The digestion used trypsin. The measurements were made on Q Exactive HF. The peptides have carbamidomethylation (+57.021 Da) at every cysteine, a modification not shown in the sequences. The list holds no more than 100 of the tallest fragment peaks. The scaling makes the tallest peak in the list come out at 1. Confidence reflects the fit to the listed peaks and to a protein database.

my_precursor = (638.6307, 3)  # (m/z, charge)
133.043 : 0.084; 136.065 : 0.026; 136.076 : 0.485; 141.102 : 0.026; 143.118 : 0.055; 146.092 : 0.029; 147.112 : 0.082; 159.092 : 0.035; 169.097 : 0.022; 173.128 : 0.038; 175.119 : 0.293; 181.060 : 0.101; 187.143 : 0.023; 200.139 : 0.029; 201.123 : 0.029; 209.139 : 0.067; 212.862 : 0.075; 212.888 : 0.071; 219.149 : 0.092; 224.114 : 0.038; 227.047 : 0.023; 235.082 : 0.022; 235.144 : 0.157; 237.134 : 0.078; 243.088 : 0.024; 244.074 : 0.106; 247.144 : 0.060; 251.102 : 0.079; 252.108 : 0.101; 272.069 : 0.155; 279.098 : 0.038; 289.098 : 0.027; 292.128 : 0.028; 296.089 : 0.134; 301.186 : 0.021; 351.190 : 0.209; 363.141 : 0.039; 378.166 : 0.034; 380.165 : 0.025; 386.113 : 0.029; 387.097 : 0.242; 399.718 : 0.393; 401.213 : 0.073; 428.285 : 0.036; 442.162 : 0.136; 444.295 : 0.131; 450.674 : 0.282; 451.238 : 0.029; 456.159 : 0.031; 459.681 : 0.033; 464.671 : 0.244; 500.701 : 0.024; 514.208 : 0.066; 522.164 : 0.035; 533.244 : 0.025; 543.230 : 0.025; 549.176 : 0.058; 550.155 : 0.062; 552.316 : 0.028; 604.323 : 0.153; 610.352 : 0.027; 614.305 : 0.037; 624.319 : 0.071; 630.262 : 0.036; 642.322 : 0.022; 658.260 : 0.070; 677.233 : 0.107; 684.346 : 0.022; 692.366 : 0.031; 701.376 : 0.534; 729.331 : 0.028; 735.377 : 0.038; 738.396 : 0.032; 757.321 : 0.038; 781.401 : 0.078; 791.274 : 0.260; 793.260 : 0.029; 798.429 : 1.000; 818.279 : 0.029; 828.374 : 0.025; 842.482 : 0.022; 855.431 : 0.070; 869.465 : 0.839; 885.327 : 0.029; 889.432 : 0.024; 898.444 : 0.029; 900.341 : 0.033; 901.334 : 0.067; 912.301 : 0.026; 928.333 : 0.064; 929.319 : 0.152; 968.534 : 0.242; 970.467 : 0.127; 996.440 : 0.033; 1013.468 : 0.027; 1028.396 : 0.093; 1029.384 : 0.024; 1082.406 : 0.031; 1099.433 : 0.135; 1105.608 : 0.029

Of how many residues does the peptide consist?
Its length is 16 residues.

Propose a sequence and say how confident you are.
QCDYQNHVAPPCGLVR, very strong

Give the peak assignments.
| m/z | ion |
|---|---|
| 133.043 | immonium C(cam) |
| 136.076 | immonium Y |
| 141.102 | int(AP-CO) |
| 169.097 | int(AP) |
| 175.119 | y1 |
| 209.139 | int(HV-CO) |
| 224.114 | int(NH-CO) |
| 237.134 | int(HV) |
| 251.102 | int(DY-CO) |
| 252.108 | int(NH) |
| 272.069 | b2-NH3 |
| 279.098 | int(DY) |
| 289.098 | b2 |
| 292.128 | int(YQ) |
| 351.190 | y6 2+ |
| 380.165 | int(QNH) |
| 386.113 | b3-H2O |
| 387.097 | b3-NH3 |
| 399.718 | y7 2+ |
| 444.295 | y4 |
| 464.671 | b7-H2O 2+ |
| 514.208 | b8-H2O 2+ |
| 543.230 | int(YQNH) |
| 549.176 | b4-H2O |
| 550.155 | b4-NH3 |
| 604.323 | y5 |
| 624.319 | int(PPCGLV) |
| 677.233 | b5-H2O |
| 684.346 | y6-NH3 |
| 701.376 | y6 |
| 781.401 | y7-NH3 |
| 791.274 | b6-H2O |
| 798.429 | y7 |
| 869.465 | y8 |
| 928.333 | b7-H2O |
| 929.319 | b7-NH3 |
| 968.534 | y9 |
| 1028.396 | b8-NH3 |
| 1099.433 | b9-NH3 |

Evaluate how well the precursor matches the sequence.
m/z calculated: 638.6297. Resulting error: +1.6 ppm.